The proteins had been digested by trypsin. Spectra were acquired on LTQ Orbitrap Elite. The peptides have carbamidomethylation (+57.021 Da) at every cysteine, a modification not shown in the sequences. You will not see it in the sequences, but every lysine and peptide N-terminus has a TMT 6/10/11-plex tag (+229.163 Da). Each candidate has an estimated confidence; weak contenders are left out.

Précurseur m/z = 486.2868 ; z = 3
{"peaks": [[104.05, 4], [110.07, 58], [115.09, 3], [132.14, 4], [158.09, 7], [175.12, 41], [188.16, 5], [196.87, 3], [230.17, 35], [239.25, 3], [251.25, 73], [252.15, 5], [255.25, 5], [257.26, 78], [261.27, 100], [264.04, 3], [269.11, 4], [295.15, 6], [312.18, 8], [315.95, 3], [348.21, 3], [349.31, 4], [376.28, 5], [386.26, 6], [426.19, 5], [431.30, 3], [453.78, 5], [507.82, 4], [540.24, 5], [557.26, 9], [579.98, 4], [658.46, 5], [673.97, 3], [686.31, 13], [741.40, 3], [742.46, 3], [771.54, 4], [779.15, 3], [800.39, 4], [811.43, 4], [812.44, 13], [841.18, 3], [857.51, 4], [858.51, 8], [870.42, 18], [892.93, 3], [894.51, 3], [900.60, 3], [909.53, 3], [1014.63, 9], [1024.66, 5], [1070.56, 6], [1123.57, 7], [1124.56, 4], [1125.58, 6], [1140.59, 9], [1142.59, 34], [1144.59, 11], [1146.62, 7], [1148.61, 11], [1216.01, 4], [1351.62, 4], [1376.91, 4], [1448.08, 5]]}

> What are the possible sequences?
KAIENMHR
Confidence in the match: almost certain, 99%
Close rivals: nothing close

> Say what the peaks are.
m/z 104.05: immonium M
m/z 110.07: immonium H
m/z 158.09: y1-NH3
m/z 175.12: y1
m/z 230.17: intact tag
m/z 295.15: y2-NH3
m/z 312.18: y2
m/z 426.19: y3-NH3
m/z 507.82: b5²⁺
m/z 540.24: y4-NH3
m/z 557.26: y4
m/z 658.46: b2
m/z 686.31: y5
m/z 771.54: b3
m/z 870.42: y7
m/z 900.60: b4
m/z 1014.63: b5

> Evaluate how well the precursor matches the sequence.
By calculation the m/z is 486.2868, which means an error of 0.0 ppm.

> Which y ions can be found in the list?
y1, y2, y4, y5 and y7.

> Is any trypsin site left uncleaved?
No cut occurred after K1, so the count is 1.

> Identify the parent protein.
RRM domain-containing protein (MGAL_10B088761, A0A8B6H7K9), residues 127 to 134.